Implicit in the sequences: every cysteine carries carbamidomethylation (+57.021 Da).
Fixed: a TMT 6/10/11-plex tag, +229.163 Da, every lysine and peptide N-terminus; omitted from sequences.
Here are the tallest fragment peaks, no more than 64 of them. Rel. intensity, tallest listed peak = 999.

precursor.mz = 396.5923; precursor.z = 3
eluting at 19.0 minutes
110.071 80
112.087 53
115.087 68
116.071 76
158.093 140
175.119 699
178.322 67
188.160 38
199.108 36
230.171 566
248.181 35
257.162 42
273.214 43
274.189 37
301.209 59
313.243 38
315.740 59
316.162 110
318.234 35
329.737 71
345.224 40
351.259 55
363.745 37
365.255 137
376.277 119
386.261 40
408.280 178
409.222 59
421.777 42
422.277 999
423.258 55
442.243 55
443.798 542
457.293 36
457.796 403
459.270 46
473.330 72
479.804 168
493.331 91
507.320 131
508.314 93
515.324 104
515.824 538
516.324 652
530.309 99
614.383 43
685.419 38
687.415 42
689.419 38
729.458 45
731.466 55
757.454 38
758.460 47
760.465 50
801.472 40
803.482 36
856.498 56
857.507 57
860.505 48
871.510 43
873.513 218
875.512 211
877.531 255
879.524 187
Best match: AKANAVR (0.99)
Mods: only the fixed ones | Theoretical neutral mass: 1186.7552 Da | Error: -0.1 ppm | Intensity explained: 41% | Bonds covered: 6 of 6 | From protein: CAP-Gly domain-containing linker protein 1 (CLIP1, P30622) | Position in protein: 291-297 | Organism: Homo sapiens | Neutral mass: 1186.755 Da
Fragment matches: {"b4 2+": 422.277, "y1": 175.119, "whole tag": 230.171, "b5 2+": 457.796, "y1-NH3": 158.093, "b3 2+": 365.255, "y5": 530.309, "b2 2+": 329.737, "b1": 301.209, "y4-NH3": 442.243, "imm. R-NH3": 112.087, "y4": 459.270, "a1": 273.214, "KANA internal": 614.383, "y2-NH3": 257.162, "y3": 345.224, "y2": 274.189}

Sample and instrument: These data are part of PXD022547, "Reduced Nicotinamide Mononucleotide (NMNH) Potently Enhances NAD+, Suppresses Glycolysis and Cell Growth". Taxonomy: Homo sapiens. Experimental condition: material: cultured cells. Digestion protease: trypsin. MS instrument: Orbitrap Fusion Lumos | fragmentation: HCD.